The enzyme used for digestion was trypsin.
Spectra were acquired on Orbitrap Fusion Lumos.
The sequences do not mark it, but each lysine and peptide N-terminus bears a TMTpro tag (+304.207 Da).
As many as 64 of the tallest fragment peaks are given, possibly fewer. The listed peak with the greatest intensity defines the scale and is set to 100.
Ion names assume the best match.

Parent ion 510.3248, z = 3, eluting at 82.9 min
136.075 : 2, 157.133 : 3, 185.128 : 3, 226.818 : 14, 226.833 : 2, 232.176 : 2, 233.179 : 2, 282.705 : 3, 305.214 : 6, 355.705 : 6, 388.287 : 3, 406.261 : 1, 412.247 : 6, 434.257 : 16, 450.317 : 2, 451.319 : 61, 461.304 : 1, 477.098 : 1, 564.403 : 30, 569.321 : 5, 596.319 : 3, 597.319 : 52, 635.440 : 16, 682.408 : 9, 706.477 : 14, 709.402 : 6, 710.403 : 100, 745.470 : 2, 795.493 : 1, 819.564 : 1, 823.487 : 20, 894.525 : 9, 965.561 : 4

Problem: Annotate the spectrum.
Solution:
* 451.319 = y1
* 564.403 = y2
* 282.705 = y2^2
* 635.440 = y3
* 706.477 = y4
* 819.564 = y5
* 434.257 = b1
* 597.319 = b2
* 710.403 = b3
* 823.487 = b4
* 894.525 = b5
* 965.561 = b6
* 406.261 = a1
* 569.321 = a2
* 682.408 = a3
* 795.493 = a4
* 157.133 = IA-CO internal
* 185.128 = IA internal
* 136.075 = Y immonium
* 305.214 = cleaved tag

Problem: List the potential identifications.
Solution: EYLIAALK
Chance of being right: 99%

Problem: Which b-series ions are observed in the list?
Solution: b1, b2, b3, b4, b5 and b6.

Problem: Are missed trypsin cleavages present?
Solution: None were missed.